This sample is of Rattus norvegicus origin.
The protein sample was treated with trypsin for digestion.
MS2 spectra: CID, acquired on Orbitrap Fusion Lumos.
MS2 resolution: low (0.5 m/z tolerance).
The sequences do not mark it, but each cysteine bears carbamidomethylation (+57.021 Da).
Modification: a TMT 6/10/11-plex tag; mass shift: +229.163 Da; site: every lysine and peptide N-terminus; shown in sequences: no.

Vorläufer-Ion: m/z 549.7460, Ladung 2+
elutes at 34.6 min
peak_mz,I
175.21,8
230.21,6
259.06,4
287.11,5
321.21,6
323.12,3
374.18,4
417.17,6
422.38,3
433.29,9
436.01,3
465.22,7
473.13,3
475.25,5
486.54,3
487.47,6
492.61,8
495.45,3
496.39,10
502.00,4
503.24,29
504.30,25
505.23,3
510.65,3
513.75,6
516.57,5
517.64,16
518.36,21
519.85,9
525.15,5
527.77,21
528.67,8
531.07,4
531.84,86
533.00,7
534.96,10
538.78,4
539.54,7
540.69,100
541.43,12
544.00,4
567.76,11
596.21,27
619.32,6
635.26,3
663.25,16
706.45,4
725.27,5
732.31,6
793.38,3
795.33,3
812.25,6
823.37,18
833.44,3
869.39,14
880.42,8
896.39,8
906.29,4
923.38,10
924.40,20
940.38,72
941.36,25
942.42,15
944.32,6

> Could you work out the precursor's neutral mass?
1097.477 Da, from (m/z − 1.00728) × 2.

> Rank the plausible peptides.
1. GSECCTR - secure

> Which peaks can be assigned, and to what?
175.21 (y1+), 287.11 (b1+), 374.18 (b2+), 475.25 (a3+), 503.24 (b3+), 540.69 (precursor-H2O++), 596.21 (y4+), 635.26 (a4+), 663.25 (b4+), 725.27 (y5+), 812.25 (y6+), 823.37 (b5+), 896.39 (a6+), 906.29 (b6-H2O+), 924.40 (b6+)

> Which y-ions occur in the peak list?
y1, y4, y5 and y6.